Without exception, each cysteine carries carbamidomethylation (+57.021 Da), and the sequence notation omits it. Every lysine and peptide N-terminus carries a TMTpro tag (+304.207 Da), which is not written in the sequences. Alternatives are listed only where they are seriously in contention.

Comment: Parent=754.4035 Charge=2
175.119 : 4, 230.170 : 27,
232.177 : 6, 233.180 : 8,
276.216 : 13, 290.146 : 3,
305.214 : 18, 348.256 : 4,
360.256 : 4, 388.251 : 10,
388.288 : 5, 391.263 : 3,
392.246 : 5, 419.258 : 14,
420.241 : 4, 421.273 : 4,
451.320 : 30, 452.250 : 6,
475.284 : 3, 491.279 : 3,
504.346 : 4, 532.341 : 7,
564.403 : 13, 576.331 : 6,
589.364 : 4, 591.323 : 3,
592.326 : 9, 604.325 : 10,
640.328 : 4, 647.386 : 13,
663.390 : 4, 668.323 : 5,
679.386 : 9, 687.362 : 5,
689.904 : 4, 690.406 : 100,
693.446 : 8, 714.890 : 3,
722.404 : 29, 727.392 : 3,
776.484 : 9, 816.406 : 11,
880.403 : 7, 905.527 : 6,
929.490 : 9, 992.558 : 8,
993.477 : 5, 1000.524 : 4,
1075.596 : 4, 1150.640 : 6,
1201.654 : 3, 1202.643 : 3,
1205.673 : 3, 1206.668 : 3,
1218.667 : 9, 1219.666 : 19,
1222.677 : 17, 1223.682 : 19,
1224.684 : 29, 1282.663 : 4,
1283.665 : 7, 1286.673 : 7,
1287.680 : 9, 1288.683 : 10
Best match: M(ox)SEM(ox)ELK (confidence 90%)
Modifications: oxidation on M1 and oxidation on M4
Chemical formula: C51[13C]14H112N10[15N]4O21S2
Error: +0.4 ppm
Backbone bonds with an ion: 5 of 6
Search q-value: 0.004
Protein's organism: Homo sapiens
Neutral mass: 1506.792 Da
Labelled peaks: 451.320 y(1), 564.403 y(2), 693.446 y(3), 452.250 b(1), 668.323 b(3), 776.484 y(4)-CH4SO, 905.527 y(5)-CH4SO, 992.558 y(6)-CH4SO, 475.284 b(2)-CH4SO, 604.325 b(3)-CH4SO, 880.403 b(5)-CH4SO, 640.328 a(3), 722.404 precursor-CH4SO++, 305.214 cleaved tag

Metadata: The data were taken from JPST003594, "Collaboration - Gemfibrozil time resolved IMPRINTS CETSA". Species sampled: Homo sapiens. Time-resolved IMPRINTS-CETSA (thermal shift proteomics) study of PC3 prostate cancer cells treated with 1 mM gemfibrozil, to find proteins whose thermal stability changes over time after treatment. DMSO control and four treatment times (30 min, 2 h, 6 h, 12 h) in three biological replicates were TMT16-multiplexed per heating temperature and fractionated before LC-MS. Digestion enzyme: trypsin. Measured on Q Exactive (HCD).